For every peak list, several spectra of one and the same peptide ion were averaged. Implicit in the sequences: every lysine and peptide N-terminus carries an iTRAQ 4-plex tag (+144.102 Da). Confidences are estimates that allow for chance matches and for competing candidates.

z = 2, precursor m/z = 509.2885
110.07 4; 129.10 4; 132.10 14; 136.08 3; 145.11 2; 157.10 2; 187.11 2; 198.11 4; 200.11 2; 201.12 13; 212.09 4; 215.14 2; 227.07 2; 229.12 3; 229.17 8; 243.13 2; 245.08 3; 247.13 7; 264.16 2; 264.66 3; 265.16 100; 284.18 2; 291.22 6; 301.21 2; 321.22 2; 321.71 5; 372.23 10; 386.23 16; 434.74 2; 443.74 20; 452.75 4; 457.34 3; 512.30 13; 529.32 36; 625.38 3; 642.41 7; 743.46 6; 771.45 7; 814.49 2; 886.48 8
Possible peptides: {"RLDIEDI": 0.99}
Molecular formula: C41[13C]3H76N11[15N]O15
Share of listed intensity explained: 47%
Backbone bonds with an ion: 5 of 6
Marked peaks: y1 132.10, y2 247.13, b1 301.21, b3 529.32, b4 642.41, b4(2+) 321.71, b5 771.45, b5(2+) 386.23, b6 886.48, b6(2+) 443.74, y2-18 229.12, b3-17 512.30, b4-17 625.38, b6-18(2+) 434.74, a5 743.46, int IE-28 215.14, int ED-18 227.07, int IE 243.13, int ED 245.08, cleaved tag 145.11

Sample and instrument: Species of origin: Plasmodium falciparum. Peptides were fragmented with HCD.